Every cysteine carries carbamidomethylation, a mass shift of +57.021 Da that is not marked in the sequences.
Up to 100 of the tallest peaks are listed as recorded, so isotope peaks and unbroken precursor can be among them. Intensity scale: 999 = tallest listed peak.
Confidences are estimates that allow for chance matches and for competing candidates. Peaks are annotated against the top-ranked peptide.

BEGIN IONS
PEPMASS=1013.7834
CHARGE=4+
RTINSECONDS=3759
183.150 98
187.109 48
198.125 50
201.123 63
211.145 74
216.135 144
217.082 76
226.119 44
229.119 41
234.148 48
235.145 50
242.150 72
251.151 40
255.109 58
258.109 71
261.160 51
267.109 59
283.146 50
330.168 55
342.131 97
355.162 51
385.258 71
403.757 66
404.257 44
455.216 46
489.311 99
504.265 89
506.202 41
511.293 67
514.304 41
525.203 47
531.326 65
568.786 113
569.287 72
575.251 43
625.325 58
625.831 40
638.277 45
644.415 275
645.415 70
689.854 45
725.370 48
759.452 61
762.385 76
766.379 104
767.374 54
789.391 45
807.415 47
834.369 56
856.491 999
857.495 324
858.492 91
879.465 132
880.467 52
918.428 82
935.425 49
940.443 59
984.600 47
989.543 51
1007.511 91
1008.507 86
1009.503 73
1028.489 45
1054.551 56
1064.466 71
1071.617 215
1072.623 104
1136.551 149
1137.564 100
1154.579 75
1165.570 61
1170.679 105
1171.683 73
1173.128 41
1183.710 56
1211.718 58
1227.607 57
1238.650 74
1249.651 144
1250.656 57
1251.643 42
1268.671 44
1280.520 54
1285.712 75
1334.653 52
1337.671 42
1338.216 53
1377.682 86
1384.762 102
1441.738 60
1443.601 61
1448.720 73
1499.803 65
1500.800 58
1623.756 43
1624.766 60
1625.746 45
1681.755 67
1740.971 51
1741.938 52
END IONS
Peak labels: VS internal = 187.109 | SK-H2O internal = 198.125 | VQ[Deamidated]-CO internal = 201.123 | SK internal = 216.135 | VQ[Deamidated] internal = 229.119 | IQ internal = 242.150 | LH internal = 251.151 | QE internal = 258.109 | HE internal = 267.109 | DLT internal = 330.168 | b8^2 = 504.265 | y5-NH3 = 514.304 | y5 = 531.326 | b9^2 = 568.786 | b9^2+i = 569.287 | b10^2 = 625.325 | b10^2+i = 625.831 | y6 = 644.415 | y6+i = 645.415 | y7 = 759.452 | b6 = 766.379 | y8 = 856.491 | y8+i = 857.495 | y8+2i = 858.492 | b7 = 879.465 | b7+i = 880.467 | y9 = 984.600 | y18^2 = 989.543 | b8 = 1007.511 | b8+i = 1008.507 | b8+2i = 1009.503 | y10 = 1071.617 | y10+i = 1072.623 | b9 = 1136.551 | b9+i = 1137.564 | y11 = 1170.679 | y11+i = 1171.683 | y21-H2O^2 = 1173.128 | y22^2 = 1238.650 | b10 = 1249.651 | b10+i = 1250.656 | y12-NH3 = 1268.671 | y12 = 1285.712 | b22^2 = 1334.653 | y24^2 = 1338.216 | b11 = 1377.682 | y13 = 1384.762 | b24^2 = 1441.738 | b12 = 1448.720 | y14 = 1499.803 | y14+i = 1500.800 | y16 = 1741.938
Likeliest peptide: KLHEEEIQELQAQIQEQHVQ[Deamidated]IDVDVSKPDLTAALR
How sure: 75%
Next best: KLHEEEIQELQAQ[Deamidated]IQEQHVQIDVDVSKPDLTAALR (5%); KLHEEEIQELQ[Deamidated]AQIQEQHVQIDVDVSKPDLTAALR (5%)
Too few site-determining ions to place the modification firmly.
Source protein: Vimentin (VIM, P08670); Protein positions: 236-270; Observed mass: 4051.104 Da

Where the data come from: Proteins were digested with trypsin. Spectra were recorded on Q Exactive using HCD fragmentation.